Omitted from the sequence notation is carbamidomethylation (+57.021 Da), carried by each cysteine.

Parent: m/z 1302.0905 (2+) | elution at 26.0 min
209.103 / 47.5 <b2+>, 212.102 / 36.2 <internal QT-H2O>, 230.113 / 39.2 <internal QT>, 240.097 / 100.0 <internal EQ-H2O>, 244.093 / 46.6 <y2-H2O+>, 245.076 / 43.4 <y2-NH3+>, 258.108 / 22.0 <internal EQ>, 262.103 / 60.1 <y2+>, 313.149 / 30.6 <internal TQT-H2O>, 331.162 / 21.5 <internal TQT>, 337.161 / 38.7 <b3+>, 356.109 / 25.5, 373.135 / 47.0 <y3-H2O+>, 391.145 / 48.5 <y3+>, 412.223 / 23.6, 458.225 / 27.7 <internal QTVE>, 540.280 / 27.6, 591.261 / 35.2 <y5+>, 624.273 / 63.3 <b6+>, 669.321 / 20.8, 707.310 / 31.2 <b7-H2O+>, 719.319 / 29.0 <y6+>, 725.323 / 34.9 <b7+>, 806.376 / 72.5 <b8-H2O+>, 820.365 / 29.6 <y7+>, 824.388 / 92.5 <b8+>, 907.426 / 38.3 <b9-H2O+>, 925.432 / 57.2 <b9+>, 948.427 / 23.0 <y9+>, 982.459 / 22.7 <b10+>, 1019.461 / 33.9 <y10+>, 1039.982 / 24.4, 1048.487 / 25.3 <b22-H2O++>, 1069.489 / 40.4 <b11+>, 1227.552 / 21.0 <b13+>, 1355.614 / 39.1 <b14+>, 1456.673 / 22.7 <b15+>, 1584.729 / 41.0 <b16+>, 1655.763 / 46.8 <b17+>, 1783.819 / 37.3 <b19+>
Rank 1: AHQTGETVTGSGTQTQAGATQTVEQD (almost certain, 99%)
PTMs: none
Monoisotopic mass: 2602.1743 Da
Backbone bonds with an ion: 18 of 25
Protein: Cornulin (CRNN, Q9UBG3)
Position in protein: 220-245
Protein's organism: Homo sapiens
Precursor neutral mass: 2602.166 Da

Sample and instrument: Sample source (organism): Homo sapiens. Peptide fragmentation: HCD.